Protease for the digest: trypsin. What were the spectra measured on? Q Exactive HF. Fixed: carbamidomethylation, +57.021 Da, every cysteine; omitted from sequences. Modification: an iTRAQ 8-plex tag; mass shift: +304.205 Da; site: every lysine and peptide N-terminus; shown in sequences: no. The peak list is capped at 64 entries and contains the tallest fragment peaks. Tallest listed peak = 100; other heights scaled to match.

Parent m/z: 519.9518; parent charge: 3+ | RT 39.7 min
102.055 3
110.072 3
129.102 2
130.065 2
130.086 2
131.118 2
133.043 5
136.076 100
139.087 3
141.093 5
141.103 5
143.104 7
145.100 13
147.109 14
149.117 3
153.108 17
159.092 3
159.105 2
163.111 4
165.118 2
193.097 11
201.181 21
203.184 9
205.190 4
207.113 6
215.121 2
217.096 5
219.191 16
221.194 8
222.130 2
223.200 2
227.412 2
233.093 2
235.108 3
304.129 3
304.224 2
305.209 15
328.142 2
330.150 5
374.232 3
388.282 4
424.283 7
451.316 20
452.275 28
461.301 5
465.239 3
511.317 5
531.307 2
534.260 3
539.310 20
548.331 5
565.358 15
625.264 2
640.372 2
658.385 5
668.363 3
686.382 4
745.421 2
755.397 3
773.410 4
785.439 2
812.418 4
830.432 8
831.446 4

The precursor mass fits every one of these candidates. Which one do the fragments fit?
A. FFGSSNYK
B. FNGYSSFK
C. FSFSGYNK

The answer is FSFSGYNK, option C. Series b and y, matched ions: 3 for A, 2 for B and 8 for C.

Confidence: 99%
What each peak is: immonium Y 136.076; SF-CO internal 207.113; SF-H2O internal 217.096; SF internal 235.108; whole tag 305.209; a1 424.283; y1 451.316; b1 452.275; a2 511.317; b2 539.310; y2-NH3 548.331; y2 565.358; a3 658.385; b3-H2O 668.363; b3 686.382; b4-H2O 755.397; b4 773.410; y4 785.439; b5-H2O 812.418; b5 830.432